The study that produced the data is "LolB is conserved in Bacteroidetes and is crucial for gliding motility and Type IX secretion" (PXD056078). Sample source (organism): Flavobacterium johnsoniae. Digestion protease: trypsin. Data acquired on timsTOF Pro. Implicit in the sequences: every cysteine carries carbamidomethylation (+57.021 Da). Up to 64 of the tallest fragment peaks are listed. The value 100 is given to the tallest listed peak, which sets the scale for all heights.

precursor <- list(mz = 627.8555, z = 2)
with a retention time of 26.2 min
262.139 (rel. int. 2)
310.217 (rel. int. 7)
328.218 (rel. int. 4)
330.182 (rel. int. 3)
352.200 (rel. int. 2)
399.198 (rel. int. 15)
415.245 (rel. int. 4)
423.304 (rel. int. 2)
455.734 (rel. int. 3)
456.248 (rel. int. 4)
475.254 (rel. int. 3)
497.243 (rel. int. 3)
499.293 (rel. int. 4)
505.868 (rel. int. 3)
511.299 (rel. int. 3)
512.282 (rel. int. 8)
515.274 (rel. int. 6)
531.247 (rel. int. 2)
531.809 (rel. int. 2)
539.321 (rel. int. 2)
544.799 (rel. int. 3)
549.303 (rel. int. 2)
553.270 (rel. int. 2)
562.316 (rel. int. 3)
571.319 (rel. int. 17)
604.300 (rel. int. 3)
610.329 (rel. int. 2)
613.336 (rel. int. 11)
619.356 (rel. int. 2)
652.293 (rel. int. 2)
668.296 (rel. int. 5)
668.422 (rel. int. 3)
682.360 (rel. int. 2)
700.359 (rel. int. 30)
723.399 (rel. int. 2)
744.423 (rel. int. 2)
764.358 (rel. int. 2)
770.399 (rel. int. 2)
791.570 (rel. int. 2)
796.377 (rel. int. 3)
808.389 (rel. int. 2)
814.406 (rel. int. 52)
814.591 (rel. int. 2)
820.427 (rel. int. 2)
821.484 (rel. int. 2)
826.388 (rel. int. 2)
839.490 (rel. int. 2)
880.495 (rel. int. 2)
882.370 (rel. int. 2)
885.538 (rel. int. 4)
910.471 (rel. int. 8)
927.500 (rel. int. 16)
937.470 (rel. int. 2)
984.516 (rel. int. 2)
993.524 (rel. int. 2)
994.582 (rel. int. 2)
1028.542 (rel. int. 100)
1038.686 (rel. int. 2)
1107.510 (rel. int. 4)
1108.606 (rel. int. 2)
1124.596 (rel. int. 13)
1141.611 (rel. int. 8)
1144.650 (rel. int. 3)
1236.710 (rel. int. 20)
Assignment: ILTLNSTIHDK
Confidence in the match: 99%
PTMs: none; Theoretical neutral mass: 1253.6980 Da; Matched intensity: 71%; Bonds covered: 10 of 10; Source protein: TonB-dependent receptor, plug (Fjoh_1438, A5FJZ8); Peptide ends: one end was not made by the enzyme; Order taken from the database: none
Fragment ions: 262.139 (y2); 310.217 (b3-H2O); 328.218 (b3); 352.200 (int(TIH)); 399.198 (y3); 423.304 (b4-H2O); 455.734 (y8-NH3^2); 512.282 (y4); 562.316 (y10-H2O^2); 571.319 (y10^2); 613.336 (y5); 682.360 (y6-H2O); 700.359 (y6); 814.406 (y7); 839.490 (b8-NH3); 910.471 (y8-NH3); 927.500 (y8); 1028.542 (y9); 1108.606 (b10); 1124.596 (y10-NH3); 1141.611 (y10)